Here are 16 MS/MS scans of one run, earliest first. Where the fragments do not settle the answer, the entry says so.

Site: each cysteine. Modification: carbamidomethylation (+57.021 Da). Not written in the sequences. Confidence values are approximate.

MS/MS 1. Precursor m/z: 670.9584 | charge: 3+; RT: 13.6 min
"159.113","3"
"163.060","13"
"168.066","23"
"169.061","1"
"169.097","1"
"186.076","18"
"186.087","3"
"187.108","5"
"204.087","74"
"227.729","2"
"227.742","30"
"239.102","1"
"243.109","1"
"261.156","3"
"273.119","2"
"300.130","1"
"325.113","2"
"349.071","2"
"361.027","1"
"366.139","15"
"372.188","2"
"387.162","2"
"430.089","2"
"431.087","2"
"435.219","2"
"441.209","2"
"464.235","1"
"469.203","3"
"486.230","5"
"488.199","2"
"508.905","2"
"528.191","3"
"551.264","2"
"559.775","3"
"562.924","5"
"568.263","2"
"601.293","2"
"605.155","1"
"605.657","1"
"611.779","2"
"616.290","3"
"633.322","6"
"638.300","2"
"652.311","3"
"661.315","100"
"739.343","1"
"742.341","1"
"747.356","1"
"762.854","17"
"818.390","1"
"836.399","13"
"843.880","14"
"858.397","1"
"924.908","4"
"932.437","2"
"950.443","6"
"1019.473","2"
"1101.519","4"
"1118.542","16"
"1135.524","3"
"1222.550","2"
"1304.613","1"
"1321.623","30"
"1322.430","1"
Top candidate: VSGQNPTSSN(HexNAc2Hex3)K
Certainty: 0.90
Peak labels:
159.113 a2
168.066 oxonium HexNAc-2H2O
169.097 b2-H2O
186.076 oxonium HexNAc-H2O
186.087 GQ internal
187.108 b2
204.087 oxonium HexNAc
243.109 QN internal
261.156 y2
273.119 SGQ internal
300.130 GQN internal
366.139 oxonium HexHexNAc
372.188 b4
387.162 SGQN internal
435.219 y4
441.209 Y1^3+
469.203 b5-NH3
486.230 b5
508.905 Y2^3+
528.191 oxonium Hex2HexNAc
559.775 Y0^2+
562.924 Y3^3+
616.290 y6-NH3
633.322 y6
661.315 Y1^2+
747.356 y7
762.854 Y2^2+
843.880 Y3^2+
858.397 b9
924.908 Y4^2+
932.437 y9
1019.473 y10
1118.542 Y0
1321.623 Y1

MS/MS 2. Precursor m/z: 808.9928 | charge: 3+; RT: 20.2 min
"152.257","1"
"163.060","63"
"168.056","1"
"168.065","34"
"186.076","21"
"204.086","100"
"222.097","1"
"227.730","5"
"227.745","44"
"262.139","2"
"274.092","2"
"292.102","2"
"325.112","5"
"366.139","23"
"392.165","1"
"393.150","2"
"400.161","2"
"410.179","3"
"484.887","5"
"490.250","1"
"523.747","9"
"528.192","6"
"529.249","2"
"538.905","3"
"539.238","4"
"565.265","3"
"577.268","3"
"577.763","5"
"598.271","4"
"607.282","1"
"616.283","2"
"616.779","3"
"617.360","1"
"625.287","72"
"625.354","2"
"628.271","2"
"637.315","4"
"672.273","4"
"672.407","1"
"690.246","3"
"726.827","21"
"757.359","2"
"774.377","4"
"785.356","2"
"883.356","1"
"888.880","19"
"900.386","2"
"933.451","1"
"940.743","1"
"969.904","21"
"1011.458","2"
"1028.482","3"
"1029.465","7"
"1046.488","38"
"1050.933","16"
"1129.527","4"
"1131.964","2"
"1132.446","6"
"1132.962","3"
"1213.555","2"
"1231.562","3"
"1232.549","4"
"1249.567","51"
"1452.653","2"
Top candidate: NGTHFDIDK with an N-glycan of about 1378 Da, composition not settled
Certainty: 0.90
Peak labels:
168.065 oxonium HexNAc-2H2O
186.076 oxonium HexNAc-H2O
204.086 oxonium HexNAc
262.139 y2
366.139 oxonium HexHexNAc
392.165 b4-H2O
393.150 b4-NH3
400.161 HFD internal
410.179 b4
484.887 Y2^3+
490.250 y4
523.747 Y0^2+
528.192 oxonium Hex2HexNAc
538.905 Y3^3+
539.238 b5-H2O
625.287 Y1^2+
637.315 y5
672.273 b6
726.827 Y2^2+
757.359 a7
774.377 y6
785.356 b7
883.356 b8-NH3
888.880 Y4^2+
900.386 b8
969.904 Y5^2+
1046.488 Y0
1249.567 Y1
1452.653 Y2

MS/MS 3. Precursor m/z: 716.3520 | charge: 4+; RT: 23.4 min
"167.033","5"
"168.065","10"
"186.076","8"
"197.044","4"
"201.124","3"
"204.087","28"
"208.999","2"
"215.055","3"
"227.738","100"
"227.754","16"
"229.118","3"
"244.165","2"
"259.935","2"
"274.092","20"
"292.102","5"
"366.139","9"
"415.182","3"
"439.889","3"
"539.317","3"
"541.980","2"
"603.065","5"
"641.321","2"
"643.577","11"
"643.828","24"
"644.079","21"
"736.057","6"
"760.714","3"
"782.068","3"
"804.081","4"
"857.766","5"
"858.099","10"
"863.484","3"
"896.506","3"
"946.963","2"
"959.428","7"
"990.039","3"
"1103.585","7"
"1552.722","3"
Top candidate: no reliable match

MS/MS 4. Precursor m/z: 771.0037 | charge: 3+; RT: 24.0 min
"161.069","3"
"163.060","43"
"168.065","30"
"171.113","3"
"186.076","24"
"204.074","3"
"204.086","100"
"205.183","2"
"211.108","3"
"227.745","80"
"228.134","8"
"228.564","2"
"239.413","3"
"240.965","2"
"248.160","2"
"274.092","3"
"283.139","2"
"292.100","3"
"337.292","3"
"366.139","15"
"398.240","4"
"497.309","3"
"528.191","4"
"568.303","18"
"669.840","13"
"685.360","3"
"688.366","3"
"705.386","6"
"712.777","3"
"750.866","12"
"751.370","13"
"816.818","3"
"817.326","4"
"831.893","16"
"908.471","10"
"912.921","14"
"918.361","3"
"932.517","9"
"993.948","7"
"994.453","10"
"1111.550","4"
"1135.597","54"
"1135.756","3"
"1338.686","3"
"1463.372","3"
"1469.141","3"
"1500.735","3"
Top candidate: VQPFNVTK, glycosylated (about 1378 Da of glycan, composition uncertain)
Certainty: 0.90
Peak labels:
168.065 oxonium HexNAc-2H2O
186.076 oxonium HexNAc-H2O
204.086 oxonium HexNAc
211.108 b2-NH3
228.134 b2
248.160 y2
366.139 oxonium HexHexNAc
528.191 oxonium Hex2HexNAc
568.303 Y1^2+
669.840 Y2^2+
685.360 b6
688.366 y6-NH3
705.386 y6
750.866 Y3^2+
751.370 Y3^2+ isotope
831.893 Y4^2+
912.921 Y5^2+
932.517 Y0
1135.597 Y1
1338.686 Y2
1500.735 Y3

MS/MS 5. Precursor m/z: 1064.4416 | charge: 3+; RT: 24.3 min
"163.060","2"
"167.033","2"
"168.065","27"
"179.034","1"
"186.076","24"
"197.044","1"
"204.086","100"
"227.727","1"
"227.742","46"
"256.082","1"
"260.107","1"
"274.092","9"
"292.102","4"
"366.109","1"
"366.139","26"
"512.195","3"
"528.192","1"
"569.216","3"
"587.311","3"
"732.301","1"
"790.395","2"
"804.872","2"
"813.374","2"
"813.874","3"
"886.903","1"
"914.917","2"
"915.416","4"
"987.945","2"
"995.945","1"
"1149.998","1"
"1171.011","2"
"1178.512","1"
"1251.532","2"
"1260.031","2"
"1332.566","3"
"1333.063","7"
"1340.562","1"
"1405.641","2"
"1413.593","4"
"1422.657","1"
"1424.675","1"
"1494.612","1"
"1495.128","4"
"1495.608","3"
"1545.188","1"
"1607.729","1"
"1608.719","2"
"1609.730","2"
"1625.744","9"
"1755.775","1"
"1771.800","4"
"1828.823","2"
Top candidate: no reliable match

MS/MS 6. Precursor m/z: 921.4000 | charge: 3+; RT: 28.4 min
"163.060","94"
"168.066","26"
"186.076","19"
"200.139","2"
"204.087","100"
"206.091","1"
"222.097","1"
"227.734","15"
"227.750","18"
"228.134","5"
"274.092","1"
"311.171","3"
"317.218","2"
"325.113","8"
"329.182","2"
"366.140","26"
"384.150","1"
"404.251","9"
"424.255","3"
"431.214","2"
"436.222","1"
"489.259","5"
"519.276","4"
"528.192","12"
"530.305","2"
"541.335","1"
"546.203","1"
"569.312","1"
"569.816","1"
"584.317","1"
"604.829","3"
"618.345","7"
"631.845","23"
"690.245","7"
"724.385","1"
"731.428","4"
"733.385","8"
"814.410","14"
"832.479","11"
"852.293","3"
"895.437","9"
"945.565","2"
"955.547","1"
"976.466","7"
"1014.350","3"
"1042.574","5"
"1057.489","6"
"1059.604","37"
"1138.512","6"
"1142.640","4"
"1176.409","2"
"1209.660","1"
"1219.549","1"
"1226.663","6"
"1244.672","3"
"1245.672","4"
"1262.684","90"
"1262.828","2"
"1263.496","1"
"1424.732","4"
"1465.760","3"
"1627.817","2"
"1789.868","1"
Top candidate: N(HexNAc2Hex8)LTIVDSGLK
Certainty: 0.90
Peak labels:
168.066 oxonium HexNAc-2H2O
186.076 oxonium HexNAc-H2O
200.139 a2
204.087 oxonium HexNAc
228.134 b2
311.171 b3-H2O
317.218 y3
329.182 b3
366.140 oxonium HexHexNAc
404.251 y4
424.255 b4-H2O
489.259 Y2^3+
519.276 y5
528.192 oxonium Hex2HexNAc
530.305 Y0^2+
541.335 b5
618.345 y6
631.845 Y1^2+
731.428 y7
733.385 Y2^2+
814.410 Y3^2+
832.479 y8
895.437 Y4^2+
945.565 y9
976.466 Y5^2+
1059.604 Y0
1262.684 Y1
1465.760 Y2
1627.817 Y3
1789.868 Y4

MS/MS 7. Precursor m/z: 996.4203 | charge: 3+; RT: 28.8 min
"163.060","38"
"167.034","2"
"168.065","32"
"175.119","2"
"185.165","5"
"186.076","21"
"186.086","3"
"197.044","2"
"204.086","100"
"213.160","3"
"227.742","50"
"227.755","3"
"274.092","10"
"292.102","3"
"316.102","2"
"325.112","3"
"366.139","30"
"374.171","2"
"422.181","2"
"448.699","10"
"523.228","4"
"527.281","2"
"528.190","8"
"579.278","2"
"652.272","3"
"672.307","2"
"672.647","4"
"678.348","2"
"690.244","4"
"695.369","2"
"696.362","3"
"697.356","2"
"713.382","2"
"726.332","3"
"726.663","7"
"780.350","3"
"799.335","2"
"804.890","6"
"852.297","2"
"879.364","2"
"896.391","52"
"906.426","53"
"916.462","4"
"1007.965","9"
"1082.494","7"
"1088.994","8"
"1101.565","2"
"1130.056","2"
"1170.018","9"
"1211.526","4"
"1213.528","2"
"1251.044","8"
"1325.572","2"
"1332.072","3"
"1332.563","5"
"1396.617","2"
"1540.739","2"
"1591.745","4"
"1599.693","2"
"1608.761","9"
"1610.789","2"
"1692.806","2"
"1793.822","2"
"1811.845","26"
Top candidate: LVANESVPFETSCR plus an N-glycan near 1378 Da; its composition is open
Certainty: 0.90
Peak labels:
168.065 oxonium HexNAc-2H2O
175.119 y1
185.165 a2
186.076 oxonium HexNAc-H2O
186.086 AN internal
204.086 oxonium HexNAc
213.160 b2
366.139 oxonium HexHexNAc
374.171 PFE internal
422.181 y3
448.699 y7^2+
523.228 y4
527.281 b5
528.190 oxonium Hex2HexNAc
652.272 y5
672.307 Y2^3+
672.647 Y2^3+ isotope
695.369 b7-H2O
696.362 b7-NH3
713.382 b7
726.332 Y3^3+
726.663 Y3^3+ isotope
780.350 Y4^3+
799.335 y6
804.890 Y0^2+
879.364 y7-NH3
896.391 y7
906.426 Y1^2+
1007.965 Y2^2+
1082.494 y9
1088.994 Y3^2+
1170.018 Y4^2+
1211.526 y10
1251.044 Y5^2+
1325.572 y11
1396.617 y12
1608.761 Y0
1811.845 Y1

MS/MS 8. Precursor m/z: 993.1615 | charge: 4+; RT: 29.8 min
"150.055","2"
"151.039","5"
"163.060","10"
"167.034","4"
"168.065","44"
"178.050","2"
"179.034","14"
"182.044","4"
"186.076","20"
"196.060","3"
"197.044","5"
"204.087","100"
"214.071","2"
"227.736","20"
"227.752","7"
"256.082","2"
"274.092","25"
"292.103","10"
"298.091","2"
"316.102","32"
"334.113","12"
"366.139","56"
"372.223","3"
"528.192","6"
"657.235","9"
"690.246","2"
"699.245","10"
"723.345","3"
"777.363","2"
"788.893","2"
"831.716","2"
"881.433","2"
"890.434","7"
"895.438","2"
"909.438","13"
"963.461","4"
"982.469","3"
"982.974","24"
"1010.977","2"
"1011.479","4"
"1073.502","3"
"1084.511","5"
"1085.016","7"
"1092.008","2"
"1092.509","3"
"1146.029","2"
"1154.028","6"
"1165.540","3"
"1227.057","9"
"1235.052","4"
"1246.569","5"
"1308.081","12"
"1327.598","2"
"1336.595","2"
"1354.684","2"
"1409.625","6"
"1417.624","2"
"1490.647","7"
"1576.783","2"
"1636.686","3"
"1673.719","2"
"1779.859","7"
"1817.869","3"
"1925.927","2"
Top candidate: no confident match

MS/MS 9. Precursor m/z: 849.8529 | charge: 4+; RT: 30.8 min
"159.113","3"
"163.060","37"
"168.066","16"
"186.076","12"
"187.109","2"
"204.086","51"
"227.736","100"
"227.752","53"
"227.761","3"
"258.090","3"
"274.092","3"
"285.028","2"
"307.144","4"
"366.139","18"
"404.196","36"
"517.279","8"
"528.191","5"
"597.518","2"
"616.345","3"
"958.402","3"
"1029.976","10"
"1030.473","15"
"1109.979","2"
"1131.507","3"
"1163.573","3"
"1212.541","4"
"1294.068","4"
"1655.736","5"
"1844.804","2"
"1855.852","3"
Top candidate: SVEFTSCN(HexNAc2Hex7)DTVVIPCK
Certainty: 0.90
Peak labels:
159.113 a2
168.066 oxonium HexNAc-2H2O
186.076 oxonium HexNAc-H2O
187.109 b2
204.086 oxonium HexNAc
258.090 PC internal
307.144 y2
366.139 oxonium HexHexNAc
404.196 y3
517.279 y4
528.191 oxonium Hex2HexNAc
616.345 y5
1029.976 Y1^2+
1030.473 Y1^2+ isotope
1131.507 Y2^2+
1212.541 Y3^2+
1855.852 Y0

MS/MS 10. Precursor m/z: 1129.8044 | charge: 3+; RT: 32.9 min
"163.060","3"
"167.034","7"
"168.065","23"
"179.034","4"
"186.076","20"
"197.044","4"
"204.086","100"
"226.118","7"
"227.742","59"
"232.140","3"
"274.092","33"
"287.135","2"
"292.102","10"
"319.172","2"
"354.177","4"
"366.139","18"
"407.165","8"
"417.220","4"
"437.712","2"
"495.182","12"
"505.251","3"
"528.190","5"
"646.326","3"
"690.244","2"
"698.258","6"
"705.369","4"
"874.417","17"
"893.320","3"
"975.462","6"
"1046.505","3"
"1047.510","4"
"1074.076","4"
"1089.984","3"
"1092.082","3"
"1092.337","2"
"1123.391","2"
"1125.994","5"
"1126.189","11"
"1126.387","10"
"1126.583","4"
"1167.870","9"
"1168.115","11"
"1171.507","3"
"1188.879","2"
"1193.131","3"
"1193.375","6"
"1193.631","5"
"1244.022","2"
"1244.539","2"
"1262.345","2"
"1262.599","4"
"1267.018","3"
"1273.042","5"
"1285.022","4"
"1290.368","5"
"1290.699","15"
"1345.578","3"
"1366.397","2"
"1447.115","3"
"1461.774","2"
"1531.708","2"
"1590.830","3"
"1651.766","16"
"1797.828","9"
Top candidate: ETWNN(HexNAc5Hex3Fuc1NeuAc1)VTVWGSR
Certainty: 0.90
Peak labels:
168.065 oxonium HexNAc-2H2O
186.076 oxonium HexNAc-H2O
204.086 oxonium HexNAc
274.092 oxonium NeuAc-H2O
292.102 oxonium NeuAc
319.172 y3
366.139 oxonium HexHexNAc
505.251 y4
528.190 oxonium Hex2HexNAc
705.369 y6
1089.984 Y4^2+
1651.766 Y1
1797.828 Y1+Fuc

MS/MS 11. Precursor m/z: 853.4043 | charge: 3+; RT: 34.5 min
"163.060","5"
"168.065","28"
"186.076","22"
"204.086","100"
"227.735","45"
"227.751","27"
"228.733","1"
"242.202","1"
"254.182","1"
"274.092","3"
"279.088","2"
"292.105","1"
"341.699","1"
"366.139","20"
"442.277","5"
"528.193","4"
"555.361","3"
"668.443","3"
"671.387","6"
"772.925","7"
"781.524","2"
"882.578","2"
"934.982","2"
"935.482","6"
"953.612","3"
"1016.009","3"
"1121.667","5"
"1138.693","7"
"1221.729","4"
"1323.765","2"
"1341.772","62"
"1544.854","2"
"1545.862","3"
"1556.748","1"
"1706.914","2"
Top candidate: ANATLLLGPLR plus an N-glycan near 1420 Da; its composition is open
Certainty: 0.90
Peak labels:
168.065 oxonium HexNAc-2H2O
186.076 oxonium HexNAc-H2O
204.086 oxonium HexNAc
366.139 oxonium HexHexNAc
442.277 y4
528.193 oxonium Hex2HexNAc
555.361 y5
668.443 y6
671.387 Y1^2+
772.925 Y2^2+
781.524 y7
882.578 y8
934.982 Y4^2+
953.612 y9
1016.009 Y5^2+
1138.693 Y0
1341.772 Y1
1544.854 Y2
1545.862 Y2 isotope
1706.914 Y3

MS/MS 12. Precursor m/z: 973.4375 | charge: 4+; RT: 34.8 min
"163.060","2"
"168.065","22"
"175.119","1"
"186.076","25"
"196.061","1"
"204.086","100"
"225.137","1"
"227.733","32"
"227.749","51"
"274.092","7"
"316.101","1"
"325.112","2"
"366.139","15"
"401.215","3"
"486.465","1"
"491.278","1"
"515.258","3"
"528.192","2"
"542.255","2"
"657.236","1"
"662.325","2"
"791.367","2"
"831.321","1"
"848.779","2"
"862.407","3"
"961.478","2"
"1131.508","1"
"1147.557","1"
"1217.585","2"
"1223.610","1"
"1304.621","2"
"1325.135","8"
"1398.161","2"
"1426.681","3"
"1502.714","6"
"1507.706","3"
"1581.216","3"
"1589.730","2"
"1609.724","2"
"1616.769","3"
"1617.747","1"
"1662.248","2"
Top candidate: SDVLN(HexNAc4Hex3Fuc1)TSLNPTSQQVAEFNPER
Certainty: 0.90
Peak labels:
168.065 oxonium HexNAc-2H2O
175.119 y1
186.076 oxonium HexNAc-H2O
204.086 oxonium HexNAc
366.139 oxonium HexHexNAc
401.215 y3
515.258 y4
528.192 oxonium Hex2HexNAc
542.255 PTSQQ internal
662.325 y5
791.367 y6
862.407 y7
961.478 y8
1217.585 y10
1223.610 Y0^2+
1304.621 y11
1325.135 Y1^2+
1398.161 Y1+Fuc^2+
1426.681 Y2^2+
1502.714 y13
1507.706 Y3^2+
1616.769 y14

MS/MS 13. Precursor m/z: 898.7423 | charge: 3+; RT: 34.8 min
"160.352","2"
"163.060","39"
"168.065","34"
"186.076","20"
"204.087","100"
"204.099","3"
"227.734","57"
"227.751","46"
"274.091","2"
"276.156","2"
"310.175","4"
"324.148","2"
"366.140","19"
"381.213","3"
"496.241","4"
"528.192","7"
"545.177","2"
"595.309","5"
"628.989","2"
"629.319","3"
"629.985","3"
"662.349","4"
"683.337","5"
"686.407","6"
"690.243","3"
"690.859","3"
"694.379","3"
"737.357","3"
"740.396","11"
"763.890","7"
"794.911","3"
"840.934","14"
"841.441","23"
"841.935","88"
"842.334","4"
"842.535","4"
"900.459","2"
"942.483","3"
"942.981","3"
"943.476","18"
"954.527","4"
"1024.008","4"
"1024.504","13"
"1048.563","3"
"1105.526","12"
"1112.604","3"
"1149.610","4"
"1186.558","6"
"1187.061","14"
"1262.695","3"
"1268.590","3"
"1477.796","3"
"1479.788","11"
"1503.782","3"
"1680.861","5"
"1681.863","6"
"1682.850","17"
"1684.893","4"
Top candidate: TN(HexNAc2Hex5)LTTFNPSILEK
Certainty: 0.90
Peak labels:
168.065 oxonium HexNAc-2H2O
186.076 oxonium HexNAc-H2O
204.087 oxonium HexNAc
276.156 y2
366.140 oxonium HexHexNAc
528.192 oxonium Hex2HexNAc
686.407 y6
840.934 Y1^2+
841.441 Y1^2+ isotope
942.483 Y2^2+
942.981 Y2^2+ isotope
1048.563 y9
1149.610 y10
1262.695 y11
1477.796 Y0
1680.861 Y1
1681.863 Y1 isotope

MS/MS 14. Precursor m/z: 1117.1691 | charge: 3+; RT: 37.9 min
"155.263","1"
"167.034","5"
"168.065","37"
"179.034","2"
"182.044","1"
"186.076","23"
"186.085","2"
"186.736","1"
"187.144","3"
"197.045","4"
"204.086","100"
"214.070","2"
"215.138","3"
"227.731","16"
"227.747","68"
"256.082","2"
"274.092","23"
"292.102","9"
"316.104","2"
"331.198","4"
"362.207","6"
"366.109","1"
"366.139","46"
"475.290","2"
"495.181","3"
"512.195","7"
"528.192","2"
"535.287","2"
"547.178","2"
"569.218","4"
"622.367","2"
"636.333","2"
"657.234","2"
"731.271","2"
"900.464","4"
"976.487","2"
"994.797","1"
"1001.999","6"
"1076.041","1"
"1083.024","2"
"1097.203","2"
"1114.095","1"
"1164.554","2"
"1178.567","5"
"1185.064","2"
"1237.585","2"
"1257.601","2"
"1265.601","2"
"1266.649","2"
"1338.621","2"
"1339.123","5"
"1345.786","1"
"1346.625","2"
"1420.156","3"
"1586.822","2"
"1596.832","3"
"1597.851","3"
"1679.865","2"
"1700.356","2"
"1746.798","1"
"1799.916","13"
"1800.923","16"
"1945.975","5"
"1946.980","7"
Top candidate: TLFLFPNQTGFPSK carrying about 1753 Da of N-glycan of unsettled composition
Certainty: 0.90
Peak labels:
168.065 oxonium HexNAc-2H2O
186.076 oxonium HexNAc-H2O
187.144 a2
204.086 oxonium HexNAc
215.138 b2
331.198 y3
362.207 b3
366.139 oxonium HexHexNAc
475.290 b4
512.195 oxonium HexHexNAcFuc
528.192 oxonium Hex2HexNAc
535.287 y5
636.333 y6
900.464 Y1^2+
1001.999 Y2^2+
1083.024 Y3^2+
1266.649 b11
1596.832 Y0
1799.916 Y1
1800.923 Y1 isotope
1945.975 Y1+Fuc
1946.980 Y1+Fuc isotope

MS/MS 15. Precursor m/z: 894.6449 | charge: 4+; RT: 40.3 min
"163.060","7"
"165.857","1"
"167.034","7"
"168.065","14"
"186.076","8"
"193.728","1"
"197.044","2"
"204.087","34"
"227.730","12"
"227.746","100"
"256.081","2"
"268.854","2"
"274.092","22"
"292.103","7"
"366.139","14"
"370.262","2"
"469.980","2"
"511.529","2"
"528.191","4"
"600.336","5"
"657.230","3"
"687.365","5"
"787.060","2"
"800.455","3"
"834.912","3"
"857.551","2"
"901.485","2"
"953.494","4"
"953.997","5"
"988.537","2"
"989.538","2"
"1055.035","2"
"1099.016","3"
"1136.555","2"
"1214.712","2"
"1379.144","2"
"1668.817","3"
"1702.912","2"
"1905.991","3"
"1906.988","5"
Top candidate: N(HexNAc3Hex6NeuAc1)CTLLLSTLSPELGGK
Certainty: 0.90
Peak labels:
168.065 oxonium HexNAc-2H2O
186.076 oxonium HexNAc-H2O
204.087 oxonium HexNAc
274.092 oxonium NeuAc-H2O
292.103 oxonium NeuAc
366.139 oxonium HexHexNAc
528.191 oxonium Hex2HexNAc
600.336 y6
657.230 oxonium HexHexNAcNeuAc
687.365 y7
800.455 y8
901.485 y9
953.494 Y1^2+
953.997 Y1^2+ isotope
988.537 y10
1055.035 Y2^2+
1214.712 y12
1702.912 Y0
1905.991 Y1
1906.988 Y1 isotope

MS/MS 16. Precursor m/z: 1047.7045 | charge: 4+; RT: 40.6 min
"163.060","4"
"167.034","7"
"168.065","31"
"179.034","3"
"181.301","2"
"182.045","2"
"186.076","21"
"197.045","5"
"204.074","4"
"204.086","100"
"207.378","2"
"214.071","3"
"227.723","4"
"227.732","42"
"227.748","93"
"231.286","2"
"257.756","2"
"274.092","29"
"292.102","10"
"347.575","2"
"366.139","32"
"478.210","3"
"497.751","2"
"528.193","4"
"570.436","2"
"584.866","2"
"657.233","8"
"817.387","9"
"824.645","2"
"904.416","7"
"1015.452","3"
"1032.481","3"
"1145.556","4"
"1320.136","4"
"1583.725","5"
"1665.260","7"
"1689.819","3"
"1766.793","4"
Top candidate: SLGEVN(HexNAc4Hex4NeuAc1)FTATAEALQSPELCGNK
Certainty: 0.90
Peak labels:
168.065 oxonium HexNAc-2H2O
186.076 oxonium HexNAc-H2O
204.086 oxonium HexNAc
274.092 oxonium NeuAc-H2O
292.102 oxonium NeuAc
366.139 oxonium HexHexNAc
478.210 y4
528.193 oxonium Hex2HexNAc
657.233 oxonium HexHexNAcNeuAc
817.387 y7
904.416 y8
1015.452 y9-NH3
1032.481 y9
1145.556 y10
1320.136 Y1^2+
1583.725 Y4^2+
1689.819 y16

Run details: The proteins had been digested by trypsin. The data were collected using HCD fragmentation.